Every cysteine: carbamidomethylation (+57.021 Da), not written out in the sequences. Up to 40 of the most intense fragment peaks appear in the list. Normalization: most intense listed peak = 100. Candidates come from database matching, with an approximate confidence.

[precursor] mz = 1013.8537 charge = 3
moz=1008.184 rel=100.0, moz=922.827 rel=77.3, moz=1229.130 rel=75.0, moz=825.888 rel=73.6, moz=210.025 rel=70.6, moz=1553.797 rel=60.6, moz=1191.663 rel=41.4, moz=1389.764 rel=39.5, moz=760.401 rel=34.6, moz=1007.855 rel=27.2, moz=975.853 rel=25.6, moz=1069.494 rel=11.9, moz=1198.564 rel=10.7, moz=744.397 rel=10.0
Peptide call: DGTPIVPIREIPTPQGAVEGDHTSPTQAR
Conf.: 0.60
Lower-ranked matches: -
Precursor neutral mass: 3038.539 Da
Assigned peaks:
1069.494 y10+
825.888 y16++
1191.663 b11+
1389.764 b13+

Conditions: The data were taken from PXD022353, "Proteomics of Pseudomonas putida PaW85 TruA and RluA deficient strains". Sample organism: Pseudomonas putida KT2440. Experimental condition: strain: PaW85 (KT2440 isogenic); material: whole cells; genotype: wild type; medium: M9 glucose + casamino acids; time: mid-log phase. The digest was prepared with trypsin. Instrument: LTQ Orbitrap XL.